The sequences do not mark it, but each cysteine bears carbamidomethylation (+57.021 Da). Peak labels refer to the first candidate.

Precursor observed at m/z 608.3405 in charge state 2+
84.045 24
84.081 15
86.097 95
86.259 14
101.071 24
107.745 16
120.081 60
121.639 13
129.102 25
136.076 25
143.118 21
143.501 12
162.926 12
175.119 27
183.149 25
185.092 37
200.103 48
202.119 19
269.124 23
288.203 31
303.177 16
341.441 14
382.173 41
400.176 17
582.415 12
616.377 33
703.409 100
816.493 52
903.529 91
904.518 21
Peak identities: [(175.119, "y1 +R"), (303.177, "y2 +Q"), (616.377, "y5 +SLL"), (703.409, "y6 +S"), (816.493, "y7 +L"), (903.529, "y8 +S"), (185.092, "b2 +(+42.01)-AA"), (382.173, "b4-H2O"), (200.103, "AQ internal"), (84.045, "Imm-Q-NH3"), (86.097, "Imm-L/I"), (101.071, "Imm-Q")]
Peptide matches: {"(+42.01)-AAQSLSSLLQR": "99%"}
PTMs: acetylation on the N-terminus | Molecular formula: C51H90N16O18 | Mass error: +3.7 ppm | Matched intensity: 61% | Bonds covered: 7 of 10

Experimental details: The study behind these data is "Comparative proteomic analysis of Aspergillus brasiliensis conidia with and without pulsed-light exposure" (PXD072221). The biological source of the sample is Aspergillus brasiliensis CBS 101740. Sample details: strain: CBS 101740; material: conidia; treatment: untreated control; dose: 0 J/cm2. Digested with trypsin. Which instrument? Q Exactive HF.